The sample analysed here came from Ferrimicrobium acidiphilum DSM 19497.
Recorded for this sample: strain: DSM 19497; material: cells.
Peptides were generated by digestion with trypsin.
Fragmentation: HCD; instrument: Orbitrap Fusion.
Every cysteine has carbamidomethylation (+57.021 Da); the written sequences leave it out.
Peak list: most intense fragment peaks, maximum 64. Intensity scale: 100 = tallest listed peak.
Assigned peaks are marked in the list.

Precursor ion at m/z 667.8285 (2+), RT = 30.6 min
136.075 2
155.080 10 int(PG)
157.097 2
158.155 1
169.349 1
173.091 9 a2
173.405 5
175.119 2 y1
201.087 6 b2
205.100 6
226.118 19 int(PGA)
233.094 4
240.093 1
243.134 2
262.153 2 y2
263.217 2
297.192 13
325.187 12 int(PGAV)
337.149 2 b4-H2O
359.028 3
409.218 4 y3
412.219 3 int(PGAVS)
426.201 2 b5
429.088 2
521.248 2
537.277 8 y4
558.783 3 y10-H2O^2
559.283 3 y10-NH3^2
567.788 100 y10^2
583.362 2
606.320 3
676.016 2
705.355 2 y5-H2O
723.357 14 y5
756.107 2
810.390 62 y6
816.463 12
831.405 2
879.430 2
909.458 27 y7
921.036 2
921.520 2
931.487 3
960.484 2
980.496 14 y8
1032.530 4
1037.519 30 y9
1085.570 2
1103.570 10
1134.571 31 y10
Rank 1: AEPGAVSWQFSR
Confidence: confident, 99%
PTMs: none
Theoretical neutral mass: 1333.6415 Da
Error: +0.7 ppm
Intensity explained: 79%
Bond coverage: 10 of 11
Neutral mass: 1333.642 Da
Stretches of unproven order: A1-E2